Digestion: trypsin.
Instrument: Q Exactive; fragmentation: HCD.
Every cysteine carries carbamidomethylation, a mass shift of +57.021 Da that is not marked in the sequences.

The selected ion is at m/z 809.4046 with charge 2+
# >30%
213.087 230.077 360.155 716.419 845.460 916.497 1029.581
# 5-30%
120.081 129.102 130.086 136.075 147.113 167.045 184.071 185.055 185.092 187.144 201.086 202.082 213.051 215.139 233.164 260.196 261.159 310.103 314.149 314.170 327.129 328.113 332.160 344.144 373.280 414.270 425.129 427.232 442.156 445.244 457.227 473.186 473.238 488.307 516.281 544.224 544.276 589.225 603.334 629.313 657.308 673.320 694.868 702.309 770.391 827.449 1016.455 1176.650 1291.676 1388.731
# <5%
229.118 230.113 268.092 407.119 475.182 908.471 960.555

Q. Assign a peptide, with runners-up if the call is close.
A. NDPDFLAELDDLLK
ID confidence: 99%
Not ruled out: -

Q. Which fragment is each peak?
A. y_8 = 916.497 | int. DP = 213.087 | int. PDF = 360.155 | y_9 = 1029.581 | y_7 = 845.460 | b_2 = 230.077 | y_6 = 716.419 | y_10 = 1176.650 | y_12 = 1388.731 | a_2 = 202.082 | int. DP-CO = 185.092 | y_11 = 1291.676 | y_1 = 147.113 | y_2 = 260.196 | y_4 = 488.307 | y_5 = 603.334 | int. PDFL = 473.238 | Imm-F = 120.081 | int. LDD = 344.144 | y_3 = 373.280 | y_12^2+ = 694.868 | int. DPD = 328.113 | b_4-NH3 = 425.129 | b_5 = 589.225 | y_1-NH3 = 130.086 | int. PDFLA = 544.276 | int. FL-CO = 233.164 | y_1-H2O = 129.102 | b_3 = 327.129 | b_3-NH3 = 310.103 | int. PDFLAE = 673.320 | y_7-H2O = 827.449 | b_6 = 702.309 | int. ELDD = 473.186 | int. LDDL = 457.227 | int. FL = 261.159 | int. LAE = 314.170 | b_2-NH3 = 213.051 | int. AE = 201.086 | b_4 = 442.156 | int. LD = 229.118 | int. DPDF = 475.182

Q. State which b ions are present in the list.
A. b2, b3, b4, b5 and b6.

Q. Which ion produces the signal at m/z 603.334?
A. The m/z 603.334 peak is y_5, meaning the last 5 residues (DDLLK), charge 1+.